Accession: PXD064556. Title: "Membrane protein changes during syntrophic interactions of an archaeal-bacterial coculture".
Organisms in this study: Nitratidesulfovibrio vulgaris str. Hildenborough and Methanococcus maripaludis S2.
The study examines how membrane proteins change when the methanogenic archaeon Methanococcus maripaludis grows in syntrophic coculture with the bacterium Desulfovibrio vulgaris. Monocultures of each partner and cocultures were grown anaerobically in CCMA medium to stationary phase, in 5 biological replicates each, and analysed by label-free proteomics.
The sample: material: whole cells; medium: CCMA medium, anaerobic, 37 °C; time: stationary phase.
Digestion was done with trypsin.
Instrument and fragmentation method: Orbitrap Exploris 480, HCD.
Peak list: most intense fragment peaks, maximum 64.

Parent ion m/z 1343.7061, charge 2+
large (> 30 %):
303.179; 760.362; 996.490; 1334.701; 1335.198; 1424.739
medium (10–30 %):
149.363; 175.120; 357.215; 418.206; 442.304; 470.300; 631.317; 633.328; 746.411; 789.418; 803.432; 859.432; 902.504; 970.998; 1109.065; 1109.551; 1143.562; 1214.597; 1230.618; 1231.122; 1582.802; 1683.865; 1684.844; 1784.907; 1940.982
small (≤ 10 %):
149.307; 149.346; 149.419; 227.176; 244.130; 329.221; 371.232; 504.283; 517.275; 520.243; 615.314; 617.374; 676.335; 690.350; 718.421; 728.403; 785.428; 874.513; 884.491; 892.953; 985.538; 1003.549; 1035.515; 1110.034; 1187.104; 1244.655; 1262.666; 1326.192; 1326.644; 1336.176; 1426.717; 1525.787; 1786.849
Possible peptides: {"LLSGVFEGVTTGTPIAFHVENVDQR": "very strong, 99%"}
Modified residues: none
Theoretical neutral mass: 2685.3762 Da
Mass error: +8.0 ppm
Intensity explained: 83%
Backbone bonds with an ion: 22 of 24
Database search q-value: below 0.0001
Organism: Nitratidesulfovibrio vulgaris
Precursor neutral mass: 2685.398 Da
Stretches of unproven order: P14-I15
Peak labels: 175.120 y1; 227.176 b2; 244.130 internal SGV; 303.179 y2; 357.215 internal LSGV; 371.232 b4; 418.206 y3; 442.304 a5; 470.300 b5; 517.275 y4; 617.374 b6; 631.317 y5; 718.421 a7; 728.403 b7-18; 746.411 b7; 760.362 y6; 785.428 b8-18; 803.432 b8; 859.432 y7; 874.513 a9; 884.491 b9-18; 892.953 y16(2+); 902.504 b9; 970.998 y18(2+); 985.538 b10-18; 996.490 y8; 1003.549 b10; 1035.515 y19(2+); 1109.065 y20(2+); 1143.562 y9; 1187.104 y22(2+); 1214.597 y10; 1230.618 y23(2+); 1231.122 y23(2+) iso1; 1244.655 b13-18; 1262.666 b13; 1334.701 parent-18(2+); 1335.198 parent-17(2+); 1424.739 y12; 1525.787 y13; 1582.802 y14; 1683.865 y15; 1784.907 y16; 1940.982 y18